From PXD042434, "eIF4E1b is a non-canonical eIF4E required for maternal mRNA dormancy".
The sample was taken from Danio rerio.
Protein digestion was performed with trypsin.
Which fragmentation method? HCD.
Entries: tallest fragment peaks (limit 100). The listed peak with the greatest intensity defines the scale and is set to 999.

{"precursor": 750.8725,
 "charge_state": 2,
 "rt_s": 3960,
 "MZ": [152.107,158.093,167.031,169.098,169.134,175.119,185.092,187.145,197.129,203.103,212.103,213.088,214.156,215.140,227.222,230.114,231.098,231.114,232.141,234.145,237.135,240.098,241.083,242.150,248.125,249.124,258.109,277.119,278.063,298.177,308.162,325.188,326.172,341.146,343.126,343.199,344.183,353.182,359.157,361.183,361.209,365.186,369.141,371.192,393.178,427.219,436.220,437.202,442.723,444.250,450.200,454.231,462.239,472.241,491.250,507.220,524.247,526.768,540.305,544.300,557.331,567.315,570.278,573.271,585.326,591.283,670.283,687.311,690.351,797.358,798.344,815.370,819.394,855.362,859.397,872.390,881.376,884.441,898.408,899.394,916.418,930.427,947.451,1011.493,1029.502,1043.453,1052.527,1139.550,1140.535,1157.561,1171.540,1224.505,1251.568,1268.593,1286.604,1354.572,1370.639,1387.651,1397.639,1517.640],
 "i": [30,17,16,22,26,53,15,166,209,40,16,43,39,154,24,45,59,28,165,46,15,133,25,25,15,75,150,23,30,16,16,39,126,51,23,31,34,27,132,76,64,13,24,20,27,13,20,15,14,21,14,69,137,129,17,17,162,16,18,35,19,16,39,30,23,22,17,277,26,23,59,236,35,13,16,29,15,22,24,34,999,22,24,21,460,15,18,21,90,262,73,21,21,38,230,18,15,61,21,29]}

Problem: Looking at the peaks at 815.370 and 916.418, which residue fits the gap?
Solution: Gap of 101.048 observed, consistent with residue mass 101.048 for threonine (T).

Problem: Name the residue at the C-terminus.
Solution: Arginine (R).

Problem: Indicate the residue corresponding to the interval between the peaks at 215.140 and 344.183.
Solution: Difference 129.043, in line with glutamate (E) (residue mass 129.043).

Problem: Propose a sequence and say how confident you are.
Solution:
#1 LTEQITQYYEGR, confident, 99%

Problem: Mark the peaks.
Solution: 916.418 is y7, 1029.502 is y8, 687.311 is y5, 1157.561 is y9, 815.370 is y6, 1286.604 is y10, 197.129 is b2-H2O, 187.145 is a2, 232.141 is y2, 524.247 is y4, 215.140 is b2, 258.109 is int EQ, 240.098 is int EQ-H2O, 359.157 is int TEQ, 472.241 is b4, 326.172 is b3-H2O, 361.183 is y3, 454.231 is b4-H2O, 1387.651 is y11, 798.344 is y6-NH3, 231.098 is int TE, 175.119 is y1, 341.146 is int TEQ-H2O, 230.114 is int TQ, 213.088 is int TE-H2O, 203.103 is int TE-CO, 325.188 is int QIT-H2O, 570.278 is y9-H2O^2, 214.156 is int QI-CO, 1268.593 is y10-H2O, 344.183 is b3, 899.394 is y7-NH3, 343.199 is int QIT, 353.182 is int EQI-H2O, 393.178 is int TQY, 242.150 is int QI, 898.408 is y7-H2O, 797.358 is y6-H2O, 585.326 is b5, 1011.493 is y8-H2O, 1139.550 is y9-H2O, 444.250 is a4, 371.192 is int EQI, 557.331 is a5, 670.283 is y5-NH3, 507.220 is y4-NH3, 158.093 is y1-NH3, 567.315 is b5-H2O, 212.103 is int TQ-H2O, 450.200 is y7-NH3^2

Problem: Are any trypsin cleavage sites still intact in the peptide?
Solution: The peptide contains none.